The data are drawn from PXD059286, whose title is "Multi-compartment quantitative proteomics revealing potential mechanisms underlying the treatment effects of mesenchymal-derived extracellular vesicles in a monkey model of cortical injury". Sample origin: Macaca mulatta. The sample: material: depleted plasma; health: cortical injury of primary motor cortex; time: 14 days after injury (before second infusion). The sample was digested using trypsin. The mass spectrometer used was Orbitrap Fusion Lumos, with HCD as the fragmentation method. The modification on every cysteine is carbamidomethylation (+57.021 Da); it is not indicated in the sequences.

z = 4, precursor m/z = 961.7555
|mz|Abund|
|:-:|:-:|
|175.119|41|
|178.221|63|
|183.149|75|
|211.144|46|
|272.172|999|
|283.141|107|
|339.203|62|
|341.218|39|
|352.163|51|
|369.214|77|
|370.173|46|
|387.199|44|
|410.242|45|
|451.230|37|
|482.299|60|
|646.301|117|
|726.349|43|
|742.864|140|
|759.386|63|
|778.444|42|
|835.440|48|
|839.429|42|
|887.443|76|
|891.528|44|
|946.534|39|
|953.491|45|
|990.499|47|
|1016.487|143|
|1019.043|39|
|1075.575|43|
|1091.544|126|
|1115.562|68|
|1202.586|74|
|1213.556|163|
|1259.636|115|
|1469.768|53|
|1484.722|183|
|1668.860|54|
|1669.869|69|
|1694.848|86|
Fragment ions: y1 = 175.12, y2 = 272.17, y3 = 387.20, y5 = 646.30, y6 = 759.39, y7 = 887.44, y8 = 1016.49, y9 = 1115.56, y10 = 1202.59, y13 = 1484.72, y13++ = 742.86, y15 = 1694.85, b9 = 990.50, b10 = 1091.54, b12 = 1259.64, b14 = 1469.77, b16 = 1668.86, b20++ = 1019.04, b21++ = 1075.58, y3-NH3 = 370.17, y15-NH3++ = 839.43, b19-H2O++ = 953.49, int(PI-CO) = 183.15, int(PI) = 211.14, int(PGQ) = 283.14, int(PIQ) = 339.20, int(PSAI) = 369.21, int(APIQ) = 410.24, int(PSAIL) = 482.30, b16 iso1 = 1669.87
Likeliest peptide: IKEATM[Oxidation]TAQTPAPIQAPSAILPLPGQSVEQLCVDPR
Confidence: very likely
Modified residues: oxidation on M6
Molecular formula: C167H279N45O54S2
Explained intensity: 85%
Backbone bonds with an ion: 17 of 35
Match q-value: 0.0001
Order taken from the database: I1-Q9, P11-A12, P13-I14, Q15-A16, P17-I20, P22-L23, P24-Q26, C32-V33